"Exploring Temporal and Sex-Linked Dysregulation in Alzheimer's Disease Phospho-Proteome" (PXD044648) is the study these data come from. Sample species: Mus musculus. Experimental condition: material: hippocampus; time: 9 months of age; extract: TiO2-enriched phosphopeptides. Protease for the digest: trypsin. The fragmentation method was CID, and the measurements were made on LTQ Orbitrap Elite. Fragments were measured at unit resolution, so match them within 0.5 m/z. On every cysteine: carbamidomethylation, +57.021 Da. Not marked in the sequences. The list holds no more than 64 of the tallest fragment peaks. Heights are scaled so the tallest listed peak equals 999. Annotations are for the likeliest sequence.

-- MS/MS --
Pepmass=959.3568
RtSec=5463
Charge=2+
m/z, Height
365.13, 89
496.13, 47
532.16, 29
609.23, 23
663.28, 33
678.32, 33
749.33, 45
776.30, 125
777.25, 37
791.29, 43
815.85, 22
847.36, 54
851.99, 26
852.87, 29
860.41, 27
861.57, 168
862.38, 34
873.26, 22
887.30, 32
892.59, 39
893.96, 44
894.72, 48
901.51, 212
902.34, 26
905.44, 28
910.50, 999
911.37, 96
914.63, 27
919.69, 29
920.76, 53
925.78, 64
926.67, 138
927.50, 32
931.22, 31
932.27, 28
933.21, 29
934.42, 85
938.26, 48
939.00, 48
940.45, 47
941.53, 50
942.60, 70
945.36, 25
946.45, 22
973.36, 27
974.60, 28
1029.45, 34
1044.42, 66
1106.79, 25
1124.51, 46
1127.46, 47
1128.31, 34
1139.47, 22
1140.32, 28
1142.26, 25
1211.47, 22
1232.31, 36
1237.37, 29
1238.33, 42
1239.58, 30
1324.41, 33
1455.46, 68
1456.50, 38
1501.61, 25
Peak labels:
365.13 y_3
496.13 y_4
532.16 b_5
609.23 y_5
663.28 b_6
678.32 y_6-98
749.33 y_7-98
776.30 y_6
777.25 y_6 M+1
791.29 b_7
815.85 y_13(2+)
847.36 y_7
860.41 b_8-98
910.50 prec-98(2+)
973.36 b_9-98
1029.45 y_9-98
1044.42 b_10-98
1127.46 y_9
1128.31 y_9 M+1
1211.47 b_11-98
1324.41 b_12-98
1455.46 b_13-98
1456.50 b_13-98 M+1
1501.61 y_12
Likeliest peptide: ATDEDMQS[+79.9663]LAS[+79.9663]LMSMK - 99%
PTMs: phosphorylation on S8 and phosphorylation on S11
Calculated monoisotopic mass: 1916.7008 Da
Precursor error: -0.9 ppm
Bond coverage: 10 of 15
Protein: EH domain-binding protein 1 (Ehbp1, Q69ZW3)
Position in protein: 164-179
Measured neutral mass: 1916.699 Da
Stretches of unproven order: A1-D3, S8-L9, S14-K16